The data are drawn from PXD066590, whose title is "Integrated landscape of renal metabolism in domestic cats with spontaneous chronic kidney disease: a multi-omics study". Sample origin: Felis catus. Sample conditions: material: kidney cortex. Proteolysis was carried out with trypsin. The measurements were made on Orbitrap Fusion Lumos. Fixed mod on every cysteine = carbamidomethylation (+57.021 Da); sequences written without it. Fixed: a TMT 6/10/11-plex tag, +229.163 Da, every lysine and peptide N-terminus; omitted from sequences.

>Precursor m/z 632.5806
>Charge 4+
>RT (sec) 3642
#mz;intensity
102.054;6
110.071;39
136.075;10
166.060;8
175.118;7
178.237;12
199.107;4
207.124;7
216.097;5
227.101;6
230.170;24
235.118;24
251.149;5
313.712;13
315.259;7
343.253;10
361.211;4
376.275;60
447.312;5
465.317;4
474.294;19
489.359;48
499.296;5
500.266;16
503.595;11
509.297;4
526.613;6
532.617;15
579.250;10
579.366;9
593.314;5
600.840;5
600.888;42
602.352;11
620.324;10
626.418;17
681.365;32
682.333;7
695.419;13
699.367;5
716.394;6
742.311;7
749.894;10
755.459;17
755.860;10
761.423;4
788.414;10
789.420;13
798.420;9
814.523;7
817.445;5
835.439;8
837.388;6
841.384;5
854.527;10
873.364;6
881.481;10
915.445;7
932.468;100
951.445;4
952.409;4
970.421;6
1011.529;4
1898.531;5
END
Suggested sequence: IMQNTDPHSQEYVEHLK
Conf.: confident
PTMs: only the fixed ones; Intensity explained: 73%; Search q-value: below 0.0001; Protein's organism: Felis catus; Measured neutral mass: 2526.293 Da; Order not fixed by the main ion series: S9-E11
Fragment annotation: 102.054 imm E; 110.071 imm H; 136.075 imm Y; 207.124 internal PH-CO; 216.097 internal NT; 230.170 intact tag; 235.118 internal PH; 251.149 internal HL; 313.712 y3^2+; 315.259 a1; 343.253 b1; 376.275 y1; 474.294 b2; 489.359 y2; 500.266 y10^3+; 509.297 y6^2+; 532.617 y11^3+; 579.250 internal PHSQE; 602.352 b3; 626.418 y3; 681.365 y9^2+; 682.333 b10-H2O^2+; 699.367 b4-NH3; 716.394 b4; 742.311 internal PHSQEY; 749.894 y10^2+; 755.459 y4; 755.860 b11^2+; 789.420 y11-H2O^2+; 798.420 y11^2+; 817.445 b5; 837.388 b12^2+; 854.527 y5; 915.445 b6-NH3; 932.468 b6; 951.445 b14^2+